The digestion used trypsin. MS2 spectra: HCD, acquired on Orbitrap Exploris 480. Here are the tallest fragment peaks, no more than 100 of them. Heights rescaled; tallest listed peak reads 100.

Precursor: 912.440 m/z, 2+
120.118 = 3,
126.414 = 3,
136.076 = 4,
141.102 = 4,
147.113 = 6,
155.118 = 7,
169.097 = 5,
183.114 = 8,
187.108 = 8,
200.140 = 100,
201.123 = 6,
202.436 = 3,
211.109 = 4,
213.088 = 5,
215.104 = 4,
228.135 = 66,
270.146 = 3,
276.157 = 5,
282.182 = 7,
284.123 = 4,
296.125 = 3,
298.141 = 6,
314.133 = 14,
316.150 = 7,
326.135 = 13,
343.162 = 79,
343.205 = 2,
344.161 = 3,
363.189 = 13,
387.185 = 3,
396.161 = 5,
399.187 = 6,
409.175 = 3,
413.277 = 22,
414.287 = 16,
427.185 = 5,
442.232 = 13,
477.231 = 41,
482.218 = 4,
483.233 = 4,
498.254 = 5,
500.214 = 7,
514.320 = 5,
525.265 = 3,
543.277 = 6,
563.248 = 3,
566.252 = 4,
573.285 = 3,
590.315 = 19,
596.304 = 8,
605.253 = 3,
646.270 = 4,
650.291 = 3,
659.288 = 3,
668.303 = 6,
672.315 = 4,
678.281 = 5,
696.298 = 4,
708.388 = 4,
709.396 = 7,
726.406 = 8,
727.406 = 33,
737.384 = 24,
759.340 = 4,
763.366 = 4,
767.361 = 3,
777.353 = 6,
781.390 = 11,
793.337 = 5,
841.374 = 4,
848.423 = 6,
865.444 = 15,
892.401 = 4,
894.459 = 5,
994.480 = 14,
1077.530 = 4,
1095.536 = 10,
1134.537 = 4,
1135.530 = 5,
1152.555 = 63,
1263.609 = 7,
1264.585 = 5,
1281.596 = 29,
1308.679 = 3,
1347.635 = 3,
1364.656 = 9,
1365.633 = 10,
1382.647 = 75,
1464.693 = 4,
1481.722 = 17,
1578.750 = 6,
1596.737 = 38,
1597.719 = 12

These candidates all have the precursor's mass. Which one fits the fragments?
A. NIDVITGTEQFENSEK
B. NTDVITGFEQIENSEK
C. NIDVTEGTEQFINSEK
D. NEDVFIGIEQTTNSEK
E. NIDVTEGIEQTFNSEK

NIDVTEGTEQFINSEK, listed as C. Ion types: b and y; matched: 11 for A, 8 for B, 20 for C, 7 for D and 16 for E.

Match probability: 0.99
Fragment assignments: {"147.113": "y1", "276.157": "y2", "363.189": "y3", "477.231": "y4", "590.315": "y5", "737.384": "y6", "865.444": "y7", "994.480": "y8", "1095.536": "y9", "1152.555": "y10", "1281.596": "y11", "1382.647": "y12", "1481.722": "y13", "1596.737": "y14", "228.135": "b2", "343.162": "b3", "442.232": "b4", "543.277": "b5", "672.315": "b6", "1347.635": "b12", "573.285": "y5-NH3", "848.423": "y7-NH3", "1077.530": "y9-H2O", "1134.537": "y10-H2O", "1135.530": "y10-NH3", "1264.585": "y11-NH3", "1365.633": "y12-NH3", "1464.693": "y13-NH3", "211.109": "b2-NH3", "326.135": "b3-NH3", "525.265": "b5-H2O", "200.140": "a2", "183.114": "internal VT-H2O", "187.108": "internal DV-CO", "201.123": "internal VT", "215.104": "internal DV", "298.141": "internal DVT-H2O", "316.150": "internal DVT"}